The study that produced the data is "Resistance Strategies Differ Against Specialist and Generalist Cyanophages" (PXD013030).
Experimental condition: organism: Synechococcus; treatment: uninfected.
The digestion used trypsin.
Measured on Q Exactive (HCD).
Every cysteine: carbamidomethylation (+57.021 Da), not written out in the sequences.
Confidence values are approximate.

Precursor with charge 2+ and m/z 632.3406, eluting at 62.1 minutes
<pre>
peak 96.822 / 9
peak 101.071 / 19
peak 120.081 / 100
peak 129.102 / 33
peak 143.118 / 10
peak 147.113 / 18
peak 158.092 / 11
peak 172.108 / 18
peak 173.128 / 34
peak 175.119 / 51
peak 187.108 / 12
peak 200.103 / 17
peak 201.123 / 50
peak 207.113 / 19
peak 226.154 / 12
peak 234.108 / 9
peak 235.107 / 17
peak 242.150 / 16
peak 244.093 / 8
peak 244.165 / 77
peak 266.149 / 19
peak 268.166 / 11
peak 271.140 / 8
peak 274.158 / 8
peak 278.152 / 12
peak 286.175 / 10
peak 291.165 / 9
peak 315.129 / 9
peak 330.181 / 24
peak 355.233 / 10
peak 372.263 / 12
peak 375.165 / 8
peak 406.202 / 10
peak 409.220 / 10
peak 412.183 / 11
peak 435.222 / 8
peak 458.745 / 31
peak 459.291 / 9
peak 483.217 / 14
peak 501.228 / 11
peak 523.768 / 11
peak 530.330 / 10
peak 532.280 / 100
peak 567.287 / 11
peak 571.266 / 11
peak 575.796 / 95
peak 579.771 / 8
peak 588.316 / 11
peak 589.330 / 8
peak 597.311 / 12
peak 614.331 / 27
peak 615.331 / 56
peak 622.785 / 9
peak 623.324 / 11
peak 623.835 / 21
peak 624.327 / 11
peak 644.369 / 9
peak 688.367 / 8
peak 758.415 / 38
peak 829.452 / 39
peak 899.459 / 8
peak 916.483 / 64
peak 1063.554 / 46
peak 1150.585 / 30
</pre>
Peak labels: 120.081 = immonium F, 129.102 = y1-18, 147.113 = y1, 173.128 = a2, 201.123 = b2, 207.113 = int. SF-28, 226.154 = y2-18, 235.107 = int. SF, 244.165 = y2, 330.181 = b3-18, 355.233 = y3-17, 372.263 = y3, 435.222 = b4, 458.745 = y9^2, 459.291 = y4, 523.768 = y10-17^2, 530.330 = y5, 532.280 = y10^2, 567.287 = y11-17^2, 575.796 = y11^2, 644.369 = y6, 758.415 = y7, 829.452 = y8, 899.459 = y9-17, 916.483 = y9, 1063.554 = y10, 1150.585 = y11
Candidate: ISFSANNASKPK (99%)
PTMs: none; Molecular formula: C55H90N16O18; Calculated monoisotopic mass: 1262.6619 Da; Cleavages seen: 11 of 11; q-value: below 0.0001; Measured neutral mass: 1262.667 Da; Order not shown by the fragments: none